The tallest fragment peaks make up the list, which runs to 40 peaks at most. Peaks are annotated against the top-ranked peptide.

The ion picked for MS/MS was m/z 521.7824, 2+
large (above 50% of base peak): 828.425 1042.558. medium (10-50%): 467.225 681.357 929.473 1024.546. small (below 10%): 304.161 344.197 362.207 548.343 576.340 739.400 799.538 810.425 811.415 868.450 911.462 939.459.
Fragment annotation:
y2+ 304.16
y3+ 467.23
y4+ 681.36
y5+ 828.43
y6+ 929.47
b3+ 362.21
b4+ 576.34
b5+ 739.40
b6+ 868.45
y6-H2O+ 911.46
b3-H2O+ 344.20
a4+ 548.34
precursor+ 1042.56
Proposed sequence: LTFK[hydroxyisobutyryl]YER
Assignment confidence: highly likely
Calculated mass: 1041.5495 Da
Matched intensity: 89%
Bond coverage: 6 of 6
Protein: Glutamate dehydrogenase 1, mitochondrial (Glud1, P26443)
Location: 454-460
Organism: Mus musculus
Neutral mass: 1041.550 Da

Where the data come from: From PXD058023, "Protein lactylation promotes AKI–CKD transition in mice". Species of origin: Mus musculus. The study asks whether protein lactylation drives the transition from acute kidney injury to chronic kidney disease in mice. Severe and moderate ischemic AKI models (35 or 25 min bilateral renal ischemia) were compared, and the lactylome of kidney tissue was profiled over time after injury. Recorded for this sample: material: kidney. Proteolysis: trypsin. Run on timsTOF Pro. The software merged each recognised isotope cluster into one peak at charge 1.